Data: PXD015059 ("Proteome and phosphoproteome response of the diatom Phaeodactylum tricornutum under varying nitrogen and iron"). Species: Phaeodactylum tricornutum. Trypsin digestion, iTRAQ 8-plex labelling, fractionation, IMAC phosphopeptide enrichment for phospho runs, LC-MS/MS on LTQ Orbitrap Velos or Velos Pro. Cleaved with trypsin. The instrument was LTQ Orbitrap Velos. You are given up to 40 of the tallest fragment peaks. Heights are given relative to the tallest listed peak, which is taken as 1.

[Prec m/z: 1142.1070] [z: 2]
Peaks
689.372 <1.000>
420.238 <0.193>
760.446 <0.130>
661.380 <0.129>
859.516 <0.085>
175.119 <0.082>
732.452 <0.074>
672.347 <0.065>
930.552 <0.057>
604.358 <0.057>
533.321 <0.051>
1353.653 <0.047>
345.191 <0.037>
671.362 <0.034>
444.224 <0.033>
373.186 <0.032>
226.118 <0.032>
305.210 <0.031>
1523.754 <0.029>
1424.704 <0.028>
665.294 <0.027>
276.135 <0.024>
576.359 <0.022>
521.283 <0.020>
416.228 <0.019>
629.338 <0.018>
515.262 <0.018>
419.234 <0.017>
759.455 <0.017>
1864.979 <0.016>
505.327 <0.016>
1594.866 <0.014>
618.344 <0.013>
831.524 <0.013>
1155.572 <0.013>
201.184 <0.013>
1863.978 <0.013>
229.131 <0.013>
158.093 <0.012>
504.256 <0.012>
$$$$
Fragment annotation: 158.09 (y(1)-NH3+); 175.12 (y(1)+); 226.12 (internal-PAG); 229.13 (y(2)-NH3+); 276.14 (internal-AGF); 305.21 (cleaved tag); 373.19 (internal-PAGF); 420.24 (b(1)+); 444.22 (internal-PAGFA); 504.26 (y(5)-NH3+); 505.33 (a(2)+); 515.26 (internal-PAGFAA); 521.28 (y(5)+); 533.32 (b(2)+); 576.36 (a(3)+); 604.36 (b(3)+); 661.38 (b(4)+); 665.29 (internal-PTGFFD); 672.35 (y(7)-NH3+); 689.37 (y(7)+); 732.45 (a(5)+); 760.45 (b(5)+); 831.52 (a(6)+); 859.52 (b(6)+); 930.55 (b(7)+); 1155.57 (y(11)+); 1353.65 (y(13)+); 1424.70 (y(14)+); 1523.75 (y(15)+); 1863.98 (y(19)+); 1864.98 (y(19)+ M+1)
Rank 1: (itraq8)-DLAGVVAPTGFFDPAGFAAR (prob. 0.99)
Modified residues: an iTRAQ 8-plex tag on the N-terminus
Monoisotopic mass: 2282.2002 Da
Precursor mass error: -0.3 ppm
Protein match: Protein fucoxanthin chlorophyll a/c protein (Lhcx2, B7FR60)
Observed mass: 2282.199 Da